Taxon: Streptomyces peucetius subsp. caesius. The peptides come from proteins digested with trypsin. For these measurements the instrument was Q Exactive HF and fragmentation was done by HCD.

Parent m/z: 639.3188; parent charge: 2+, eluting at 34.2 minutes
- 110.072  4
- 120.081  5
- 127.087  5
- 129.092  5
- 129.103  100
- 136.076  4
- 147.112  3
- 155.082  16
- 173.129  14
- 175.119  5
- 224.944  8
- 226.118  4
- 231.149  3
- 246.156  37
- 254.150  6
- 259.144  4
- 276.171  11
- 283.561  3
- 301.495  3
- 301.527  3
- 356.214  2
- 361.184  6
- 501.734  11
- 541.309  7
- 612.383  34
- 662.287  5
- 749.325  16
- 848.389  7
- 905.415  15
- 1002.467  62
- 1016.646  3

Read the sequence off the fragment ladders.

Taking the precursor at m/z 639.3188 with its charge of 2+, we get a neutral mass of 1276.623 Da.

Here is the y series, read from the C-terminus and starting from water plus a proton (19.018):
y1 175.119: +156.101 = R
y2 246.156: +71.037 = A
y3 361.184: +115.028 = D
y5 662.287: +301.103 = a gap, perhaps D + W
y6 749.325: +87.038 = S
y7 848.389: +99.064 = V
y8 905.415: +57.026 = G
y9 1002.467: +97.052 = P
What remains between the final y ion and the whole peptide (MH+)? 275.16 = a gap, perhaps F + K

The steps fix [275.16 Da]PGVS[301.103 Da]DAR, where a mass stands for residues that they leave open.

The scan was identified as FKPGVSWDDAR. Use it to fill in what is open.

275.16 Da is FK, whose residues add up to 275.163.
301.103 Da is WD, whose residues add up to 301.106.
Whole peptide: calculated 1276.620 Da, measured 1276.623.

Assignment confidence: 99%
Explained peaks: y1 = 175.119, y2 = 246.156, y3 = 361.184, y5 = 662.287, y6 = 749.325, y7 = 848.389, y8 = 905.415, y9 = 1002.467, y9++ = 501.734, b2 = 276.171, b2-NH3 = 259.144, internal PG-CO = 127.087, internal PG = 155.082, internal PGV = 254.150, imm F = 120.081